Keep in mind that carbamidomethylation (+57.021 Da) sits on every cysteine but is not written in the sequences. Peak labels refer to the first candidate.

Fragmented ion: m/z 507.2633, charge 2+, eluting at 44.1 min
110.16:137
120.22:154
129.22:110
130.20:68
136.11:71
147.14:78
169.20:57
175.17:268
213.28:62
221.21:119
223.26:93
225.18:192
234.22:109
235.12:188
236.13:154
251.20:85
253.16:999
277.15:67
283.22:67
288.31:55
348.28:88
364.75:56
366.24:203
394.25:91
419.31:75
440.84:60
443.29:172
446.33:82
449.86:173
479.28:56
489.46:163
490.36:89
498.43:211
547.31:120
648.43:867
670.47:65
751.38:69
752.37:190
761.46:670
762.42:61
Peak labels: {"y1 +R": 175.17, "y2 +L": 288.31, "y3 +M": 419.31, "y4 +Q": 547.31, "y5 +T": 648.43, "y6 +I": 761.46, "y7++ +H": 449.86, "b2 +DH": 253.16, "b3 +I": 366.24, "b4++ +T": 234.22, "y7-H2O++": 440.84, "b2-H2O": 235.12, "b3-H2O": 348.28, "a2": 225.18, "precursor-H2O++": 498.43, "Imm-H": 110.16, "y6 isotope": 762.42}
Best hit: DHITQMLR (confidence 99%)
PTMs: none
Chemical formula: C42H72N14O13S
Share of listed intensity explained: 67%
Bond coverage: 7 of 7
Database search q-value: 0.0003
Stretches of unproven order: none

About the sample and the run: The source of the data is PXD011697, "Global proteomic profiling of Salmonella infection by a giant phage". Sample conditions: organism: Salmonella enterica serovar Typhimurium; material: cells; medium: M9CA medium with glucose. Digested with trypsin. The data come from Orbitrap Fusion Lumos. MS2 resolution: low (0.5 m/z tolerance).